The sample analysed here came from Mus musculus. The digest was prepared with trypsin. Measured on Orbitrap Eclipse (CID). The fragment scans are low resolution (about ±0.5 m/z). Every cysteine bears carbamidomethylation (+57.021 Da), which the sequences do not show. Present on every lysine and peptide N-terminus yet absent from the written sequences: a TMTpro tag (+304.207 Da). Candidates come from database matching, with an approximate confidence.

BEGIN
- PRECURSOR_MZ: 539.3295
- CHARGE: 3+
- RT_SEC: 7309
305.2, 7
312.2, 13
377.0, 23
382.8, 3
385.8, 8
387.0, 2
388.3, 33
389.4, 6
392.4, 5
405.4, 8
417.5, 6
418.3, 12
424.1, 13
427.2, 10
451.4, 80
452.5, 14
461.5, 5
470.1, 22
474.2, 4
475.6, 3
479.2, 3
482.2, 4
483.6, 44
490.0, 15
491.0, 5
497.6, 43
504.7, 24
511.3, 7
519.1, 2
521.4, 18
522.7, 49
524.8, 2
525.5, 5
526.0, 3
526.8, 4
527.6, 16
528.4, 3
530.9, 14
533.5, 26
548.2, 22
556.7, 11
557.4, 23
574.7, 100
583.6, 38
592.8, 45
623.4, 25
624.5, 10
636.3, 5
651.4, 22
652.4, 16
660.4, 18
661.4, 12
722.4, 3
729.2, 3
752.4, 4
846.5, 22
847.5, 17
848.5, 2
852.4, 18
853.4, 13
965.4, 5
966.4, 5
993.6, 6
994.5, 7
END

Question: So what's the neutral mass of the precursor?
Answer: The neutral mass is 1614.967 Da, from (m/z − 1.00728) × 3.

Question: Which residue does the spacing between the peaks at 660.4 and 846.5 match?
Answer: Delta = 186.1; match: tryptophan (W) (residue mass 186.1).

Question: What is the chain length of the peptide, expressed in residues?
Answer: The peptide is 8 residues long.

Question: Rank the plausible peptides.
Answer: {"IIEWFTAK": "very strong, 99%"}

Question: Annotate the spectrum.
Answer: 451.4 = y1 | 623.4 = y3 | 385.8 = y4(2+) | 418.3 = b1 | 660.4 = b3 | 846.5 = b4 | 424.1 = b4(2+) | 993.6 = b5 | 497.6 = b5(2+) | 583.6 = b7(2+) | 533.5 = p-18(3+) | 452.5 = y1 M+1 | 624.5 = y3 M+1

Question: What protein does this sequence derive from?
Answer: Ectonucleotide pyrophosphatase/phosphodiesterase family member 5 (Enpp5, Q9EQG7), residues 170 to 177.

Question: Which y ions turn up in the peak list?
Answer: y1, y3 and y4.

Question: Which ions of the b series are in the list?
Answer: b1, b3, b4, b5 and b7.

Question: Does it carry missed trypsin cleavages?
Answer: No.